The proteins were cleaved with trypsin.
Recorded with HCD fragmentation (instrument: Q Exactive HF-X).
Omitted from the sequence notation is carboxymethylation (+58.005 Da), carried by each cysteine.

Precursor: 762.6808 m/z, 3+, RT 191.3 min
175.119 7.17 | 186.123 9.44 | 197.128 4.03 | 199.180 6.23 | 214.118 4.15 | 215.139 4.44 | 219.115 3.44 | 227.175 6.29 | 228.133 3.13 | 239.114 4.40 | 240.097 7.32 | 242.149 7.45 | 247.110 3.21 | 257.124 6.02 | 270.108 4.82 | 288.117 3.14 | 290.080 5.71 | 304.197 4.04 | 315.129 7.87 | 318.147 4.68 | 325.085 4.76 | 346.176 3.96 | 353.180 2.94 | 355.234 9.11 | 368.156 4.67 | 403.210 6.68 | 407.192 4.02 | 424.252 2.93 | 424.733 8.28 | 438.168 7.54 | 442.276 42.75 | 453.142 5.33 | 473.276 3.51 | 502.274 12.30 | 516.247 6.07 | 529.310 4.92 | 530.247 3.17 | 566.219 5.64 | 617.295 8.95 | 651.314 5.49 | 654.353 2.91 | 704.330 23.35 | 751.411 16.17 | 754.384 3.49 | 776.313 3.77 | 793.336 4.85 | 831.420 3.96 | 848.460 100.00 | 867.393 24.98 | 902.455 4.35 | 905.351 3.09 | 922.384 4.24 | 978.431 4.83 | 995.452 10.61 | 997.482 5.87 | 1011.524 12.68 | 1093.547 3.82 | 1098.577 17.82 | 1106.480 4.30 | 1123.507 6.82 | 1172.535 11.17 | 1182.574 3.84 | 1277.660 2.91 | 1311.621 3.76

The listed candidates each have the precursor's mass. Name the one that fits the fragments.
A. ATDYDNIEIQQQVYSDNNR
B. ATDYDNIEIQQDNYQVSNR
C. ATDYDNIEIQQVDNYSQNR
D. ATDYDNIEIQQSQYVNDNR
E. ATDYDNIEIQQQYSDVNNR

E = ATDYDNIEIQQQYSDVNNR. Totals of matched b and y ions: 9 for A, 7 for B, 7 for C, 8 for D and 12 for E.

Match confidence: secure
Fragment assignments:
y1: 175.119
b3-H2O: 270.108
b3: 288.117
y3: 403.210
y4: 502.274
b5: 566.219
y5: 617.295
y6: 704.330
b7-NH3: 776.313
b7: 793.336
y7: 867.393
b8-NH3: 905.351
b8: 922.384
y8-NH3: 978.431
y8: 995.452
y9-NH3: 1106.480
y9: 1123.507